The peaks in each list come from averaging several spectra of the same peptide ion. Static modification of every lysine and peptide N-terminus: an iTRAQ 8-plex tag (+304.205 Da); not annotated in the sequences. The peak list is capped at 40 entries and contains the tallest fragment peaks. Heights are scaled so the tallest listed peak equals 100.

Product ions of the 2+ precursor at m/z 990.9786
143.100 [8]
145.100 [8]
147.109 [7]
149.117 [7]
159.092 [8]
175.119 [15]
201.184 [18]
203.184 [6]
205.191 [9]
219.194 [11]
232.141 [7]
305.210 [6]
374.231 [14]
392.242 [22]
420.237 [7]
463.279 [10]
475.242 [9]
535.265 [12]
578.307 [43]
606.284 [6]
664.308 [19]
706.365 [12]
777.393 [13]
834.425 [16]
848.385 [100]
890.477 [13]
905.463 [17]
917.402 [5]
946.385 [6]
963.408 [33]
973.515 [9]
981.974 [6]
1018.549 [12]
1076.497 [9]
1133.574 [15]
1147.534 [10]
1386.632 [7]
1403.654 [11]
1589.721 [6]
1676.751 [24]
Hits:
1. SADQQALN(+0.98)GGQMGWGR (99%)
Chemical formula: C75[13C]7H129N26[15N]O28S
Monoisotopic mass: 1979.9426 Da
Bonds covered: 12 of 15
Species: Escherichia coli
Stretches of unproven order: G9-Q11, G13-W14
Interpreted peaks: 175.119 = y1; 232.141 = y2; 475.242 = y4; 606.284 = y5; 848.385 = y8; 963.408 = y9; 1076.497 = y10; 1147.534 = y11; 1403.654 = y13; 1589.721 = y15; 392.242 = b1; 463.279 = b2; 578.307 = b3; 706.365 = b4; 834.425 = b5; 905.463 = b6; 1018.549 = b7; 1133.574 = b8; 946.385 = y9-NH3; 1386.632 = y13-NH3; 981.974 = parent-H2O^2; 159.092 = imm W; 305.210 = tag ion

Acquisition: In terms of species, the sample is from Escherichia coli. Acquired with HCD fragmentation.